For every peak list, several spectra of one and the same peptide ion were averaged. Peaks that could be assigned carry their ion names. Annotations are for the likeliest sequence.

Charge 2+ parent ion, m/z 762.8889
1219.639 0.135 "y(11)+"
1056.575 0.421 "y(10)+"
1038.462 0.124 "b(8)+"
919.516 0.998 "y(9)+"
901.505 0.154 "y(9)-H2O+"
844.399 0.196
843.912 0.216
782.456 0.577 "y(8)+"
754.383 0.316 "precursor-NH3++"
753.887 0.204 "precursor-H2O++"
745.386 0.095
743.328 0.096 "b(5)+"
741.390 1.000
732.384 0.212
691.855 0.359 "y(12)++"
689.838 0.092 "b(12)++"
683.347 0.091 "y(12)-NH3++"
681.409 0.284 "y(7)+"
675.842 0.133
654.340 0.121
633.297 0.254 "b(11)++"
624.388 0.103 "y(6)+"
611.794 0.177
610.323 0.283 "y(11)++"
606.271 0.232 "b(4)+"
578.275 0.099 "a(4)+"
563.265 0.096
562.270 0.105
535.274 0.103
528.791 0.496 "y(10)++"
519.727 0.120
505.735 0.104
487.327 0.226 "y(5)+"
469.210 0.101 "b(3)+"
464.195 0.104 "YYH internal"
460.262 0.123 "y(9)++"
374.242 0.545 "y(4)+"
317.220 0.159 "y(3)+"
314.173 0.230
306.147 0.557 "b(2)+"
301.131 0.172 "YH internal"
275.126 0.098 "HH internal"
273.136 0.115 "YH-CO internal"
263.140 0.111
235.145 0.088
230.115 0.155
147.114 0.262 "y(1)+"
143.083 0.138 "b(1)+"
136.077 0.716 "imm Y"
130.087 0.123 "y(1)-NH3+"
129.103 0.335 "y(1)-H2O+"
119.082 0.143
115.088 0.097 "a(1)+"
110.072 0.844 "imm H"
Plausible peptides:
- [+43.0058]-VYYHHTGHIGGIK, firm, 99%
Modifications: carbamylation on the N-terminus
Elemental formula: C70H101N21O18
Monoisotopic mass: 1523.7633 Da
Taxon: Escherichia coli
Stretches of unproven order: none

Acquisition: Species: Escherichia coli. Method used for fragmentation: HCD.